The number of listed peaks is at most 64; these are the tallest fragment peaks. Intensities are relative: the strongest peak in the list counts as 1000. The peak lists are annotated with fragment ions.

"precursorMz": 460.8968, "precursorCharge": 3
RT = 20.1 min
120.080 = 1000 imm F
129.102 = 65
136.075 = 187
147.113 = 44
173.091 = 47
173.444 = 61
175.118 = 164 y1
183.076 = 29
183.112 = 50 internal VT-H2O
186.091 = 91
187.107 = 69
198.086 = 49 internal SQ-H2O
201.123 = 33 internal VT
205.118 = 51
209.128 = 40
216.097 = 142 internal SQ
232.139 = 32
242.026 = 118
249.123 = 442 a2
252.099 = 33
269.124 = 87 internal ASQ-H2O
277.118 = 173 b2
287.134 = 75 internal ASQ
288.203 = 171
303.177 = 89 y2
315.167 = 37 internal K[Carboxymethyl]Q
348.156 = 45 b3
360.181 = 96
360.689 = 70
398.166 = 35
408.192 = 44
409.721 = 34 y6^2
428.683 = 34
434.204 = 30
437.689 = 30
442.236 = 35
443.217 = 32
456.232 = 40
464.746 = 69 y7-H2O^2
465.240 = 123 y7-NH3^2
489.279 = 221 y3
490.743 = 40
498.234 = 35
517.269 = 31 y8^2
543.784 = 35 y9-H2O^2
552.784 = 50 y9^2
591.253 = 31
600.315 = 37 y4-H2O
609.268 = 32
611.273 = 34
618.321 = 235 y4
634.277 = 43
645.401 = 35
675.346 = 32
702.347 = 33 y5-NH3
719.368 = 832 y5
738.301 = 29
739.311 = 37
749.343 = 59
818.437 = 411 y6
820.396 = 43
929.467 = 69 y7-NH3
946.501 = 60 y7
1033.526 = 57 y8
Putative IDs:
  FEASQVTEK[Carboxymethyl]QR (0.75)
Measured neutral mass: 1379.669 Da

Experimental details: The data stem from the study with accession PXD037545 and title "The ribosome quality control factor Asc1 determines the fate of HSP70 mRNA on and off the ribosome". The origin of the sample is Saccharomyces cerevisiae. Sample conditions: strain: BY4741; material: cell lysate; genotype: Asc1-3xFLAG tagged; treatment: heat shock 42°C; time: 1 h; medium: YPD; extract: anti-FLAG immunoprecipitation. The peptides come from proteins digested with trypsin. Run on Orbitrap Fusion.